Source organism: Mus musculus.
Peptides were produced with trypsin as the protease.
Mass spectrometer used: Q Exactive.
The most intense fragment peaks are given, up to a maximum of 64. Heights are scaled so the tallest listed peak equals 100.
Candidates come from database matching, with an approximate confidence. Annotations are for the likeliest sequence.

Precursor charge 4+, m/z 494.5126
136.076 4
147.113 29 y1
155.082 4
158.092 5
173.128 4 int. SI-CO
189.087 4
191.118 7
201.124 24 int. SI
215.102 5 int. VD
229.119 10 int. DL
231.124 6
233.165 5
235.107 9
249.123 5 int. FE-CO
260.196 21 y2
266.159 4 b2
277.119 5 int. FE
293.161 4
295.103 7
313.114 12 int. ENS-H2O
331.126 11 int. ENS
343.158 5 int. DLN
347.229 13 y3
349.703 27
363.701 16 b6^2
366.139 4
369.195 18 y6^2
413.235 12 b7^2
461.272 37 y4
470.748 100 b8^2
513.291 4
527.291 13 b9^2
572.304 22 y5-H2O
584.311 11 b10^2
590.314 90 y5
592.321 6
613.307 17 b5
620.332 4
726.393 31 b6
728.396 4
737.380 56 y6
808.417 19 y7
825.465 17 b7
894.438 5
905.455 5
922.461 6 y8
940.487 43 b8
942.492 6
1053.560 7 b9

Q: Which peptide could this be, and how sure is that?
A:
1) KHEAFLVDLNAFENSIK (0.99)

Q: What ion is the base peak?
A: For m/z 470.748, the assignment is b8^2: the first 8 residues (KHEAFLVD), charge 2+.

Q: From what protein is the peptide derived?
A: Spectrin alpha chain, erythrocytic 1 (Spta1, P08032), residues 938 to 954.

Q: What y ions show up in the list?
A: y1, y2, y3, y4, y5, y6, y7 and y8.

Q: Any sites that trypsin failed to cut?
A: 1, C-terminal to K1.